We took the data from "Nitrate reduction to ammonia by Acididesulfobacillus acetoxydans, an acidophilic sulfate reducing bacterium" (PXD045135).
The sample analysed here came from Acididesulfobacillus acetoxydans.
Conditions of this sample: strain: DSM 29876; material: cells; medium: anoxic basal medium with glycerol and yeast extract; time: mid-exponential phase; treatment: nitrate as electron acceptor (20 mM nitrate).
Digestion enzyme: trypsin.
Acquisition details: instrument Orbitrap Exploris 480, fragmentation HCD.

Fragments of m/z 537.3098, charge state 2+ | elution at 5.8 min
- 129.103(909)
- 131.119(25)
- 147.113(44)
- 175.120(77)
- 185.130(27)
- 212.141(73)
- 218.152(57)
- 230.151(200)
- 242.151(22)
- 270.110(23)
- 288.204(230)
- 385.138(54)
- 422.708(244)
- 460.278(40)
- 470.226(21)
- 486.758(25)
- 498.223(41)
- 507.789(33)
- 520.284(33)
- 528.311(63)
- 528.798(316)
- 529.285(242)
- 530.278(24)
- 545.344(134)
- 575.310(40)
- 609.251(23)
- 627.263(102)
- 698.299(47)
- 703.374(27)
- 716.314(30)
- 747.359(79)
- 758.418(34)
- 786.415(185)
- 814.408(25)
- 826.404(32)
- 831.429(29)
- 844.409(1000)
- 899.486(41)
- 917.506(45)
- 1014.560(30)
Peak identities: 528.798 (precursor-NH3++), 288.204 (y2), 786.415 (b7), 545.344 (y4), 175.120 (y1), 917.506 (y8), 758.418 (a7)
Possible identities:
- RGISDKEIR: 98%
Modified residues: none
Chemical formula: C44H80N16O15
Calculated mass: 1072.5989 Da
Precursor error: +5.7 ppm
Organism: Acididesulfobacillus acetoxydans
Precursor neutral mass: 1072.605 Da
Order not fixed by the main ion series: G2-D5, K6-E7
Probably co-isolated: TKPGDDLEAK (2+), giving 147.113 (y1), 218.152 (y2), 230.151 (b2), 460.278 (y4), 575.310 (y5), 747.359 (y7), 844.409 (y8)